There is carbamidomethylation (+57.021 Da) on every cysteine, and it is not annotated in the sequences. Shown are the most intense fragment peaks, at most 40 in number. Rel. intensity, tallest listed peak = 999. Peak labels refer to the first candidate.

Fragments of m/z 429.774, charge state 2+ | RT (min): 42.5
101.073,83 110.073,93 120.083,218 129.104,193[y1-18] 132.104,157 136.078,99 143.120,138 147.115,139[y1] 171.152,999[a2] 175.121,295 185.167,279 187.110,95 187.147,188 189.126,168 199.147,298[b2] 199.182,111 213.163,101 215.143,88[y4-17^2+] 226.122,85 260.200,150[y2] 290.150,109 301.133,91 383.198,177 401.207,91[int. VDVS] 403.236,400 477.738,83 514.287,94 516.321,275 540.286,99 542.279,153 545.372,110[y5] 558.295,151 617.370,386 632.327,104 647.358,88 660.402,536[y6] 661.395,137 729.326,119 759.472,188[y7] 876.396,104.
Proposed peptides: {"VVDVSVLK": "secure"}
Modified residues: none
Chemical formula: C39H71N9O12
Calculated monoisotopic mass: 857.5222 Da
Protein match: Heavy metal translocating P-type ATPase (RAK27_07840, A0AAW9JYJ9)
Neutral mass: 857.533 Da
Further peaks fit a co-eluting peptide: NKDVTITLIDR (3+, m/z 429.92): y1 175.12, y2 290.15, y3 403.24, y4 516.32, b5 558.30, y5 617.37

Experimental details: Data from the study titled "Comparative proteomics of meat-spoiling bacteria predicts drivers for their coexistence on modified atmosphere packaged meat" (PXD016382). Sample conditions: material: bacterial cells; medium: meat simulation medium; time: exponential growth phase. The sample was digested using trypsin. The fragmentation method was HCD, and the measurements were made on Q Exactive HF-X.